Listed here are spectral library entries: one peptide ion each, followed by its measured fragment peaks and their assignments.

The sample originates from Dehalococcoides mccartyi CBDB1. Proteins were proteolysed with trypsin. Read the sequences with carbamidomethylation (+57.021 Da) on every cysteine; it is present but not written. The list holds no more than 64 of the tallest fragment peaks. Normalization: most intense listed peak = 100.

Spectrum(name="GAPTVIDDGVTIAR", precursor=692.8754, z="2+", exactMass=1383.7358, peakList={147.092: 7, 149.023: 5, 171.113: (4, "internal PT-CO"), 173.457: 6, 175.119: (4, "y1"), 181.097: (8, "internal PT-H2O"), 187.144: 3, 199.108: (14, "internal PT"), 204.134: 3, 210.025: 9, 246.156: (5, "y2"), 280.165: (12, "internal PTV-H2O"), 287.172: 13, 298.176: (9, "internal PTV"), 305.182: 7, 309.155: (8, "b4-H2O"), 310.025: 5, 327.167: (7, "b4"), 341.741: 3, 359.100: 10, 380.230: 5, 383.265: 4, 398.239: (6, "a5"), 400.546: 3, 408.224: (22, "b5-H2O"), 409.147: 3, 411.261: (7, "internal PTVI"), 426.235: (16, "b5"), 460.289: (7, "y4"), 491.752: 4, 521.310: (4, "b6-H2O"), 526.288: (5, "internal PTVID"), 616.378: (18, "y6"), 619.839: (11, "y12-H2O²⁺"), 628.847: (90, "y12²⁺"), 631.544: 3, 641.315: (4, "internal PTVIDD"), 657.274: 10, 670.357: 8, 671.876: 12, 683.870: (9, "parent-H2O²⁺"), 684.862: 31, 716.398: 5, 731.408: (19, "y7"), 743.344: 3, 846.433: (54, "y8"), 955.452: 15, 959.518: (100, "y9"), 964.477: 8, 982.500: 3, 1004.542: 3, 1006.729: 3, 1056.411: 3, 1058.585: (32, "y10"), 1078.761: 4, 1081.569: 7, 1099.521: 12, 1121.578: (3, "b12-H2O"), 1159.633: (15, "y11"), 1167.461: 4, 1169.622: 7, 1239.647: 4, 1275.227: 3, 1360.617: 3})
P(correct): 99%